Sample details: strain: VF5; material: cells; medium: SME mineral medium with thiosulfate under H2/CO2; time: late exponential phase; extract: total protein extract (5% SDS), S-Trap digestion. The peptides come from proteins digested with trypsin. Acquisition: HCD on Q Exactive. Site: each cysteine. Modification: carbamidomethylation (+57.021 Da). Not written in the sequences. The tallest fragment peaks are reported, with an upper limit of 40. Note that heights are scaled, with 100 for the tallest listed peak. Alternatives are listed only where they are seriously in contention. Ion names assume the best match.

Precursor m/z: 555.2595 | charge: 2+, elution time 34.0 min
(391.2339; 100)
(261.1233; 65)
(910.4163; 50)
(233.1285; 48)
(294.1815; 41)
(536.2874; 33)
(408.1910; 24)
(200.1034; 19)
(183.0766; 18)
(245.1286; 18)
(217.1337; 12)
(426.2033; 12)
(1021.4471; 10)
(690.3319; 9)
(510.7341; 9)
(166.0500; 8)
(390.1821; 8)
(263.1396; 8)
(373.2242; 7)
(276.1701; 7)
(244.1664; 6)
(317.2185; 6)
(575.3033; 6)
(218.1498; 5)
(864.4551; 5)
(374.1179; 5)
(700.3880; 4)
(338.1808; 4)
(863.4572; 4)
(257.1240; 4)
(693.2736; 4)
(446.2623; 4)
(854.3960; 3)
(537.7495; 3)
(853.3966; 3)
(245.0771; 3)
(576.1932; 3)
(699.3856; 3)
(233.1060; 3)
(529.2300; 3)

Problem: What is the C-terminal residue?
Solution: Lysine, i.e. K.

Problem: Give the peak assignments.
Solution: 218.15 y2+ +AK, 317.22 y3+ +V, 446.26 y4+ +E, 575.30 y5+ +E, 690.33 y6+ +D, 853.40 y7+ +Y, 910.42 y8+ +G, 200.10 b2+ +AQ, 257.12 b3+ +G, 1021.45 y9-NH3+, 510.73 y9-H2O++, 183.08 b2-NH3+, 374.12 DEE internal

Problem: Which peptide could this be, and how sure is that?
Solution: AQGYDEEVAK
Match confidence: 99%
Next best: none close

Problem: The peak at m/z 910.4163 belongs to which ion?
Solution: m/z 910.4163 is assigned as y8+, that is, the last 8 residues (GYDEEVAK), charge 1+.

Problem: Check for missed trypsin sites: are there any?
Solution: The peptide contains none.

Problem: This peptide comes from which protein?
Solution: Glycine--tRNA ligase beta subunit (glyS, O67898), residues 410 to 419.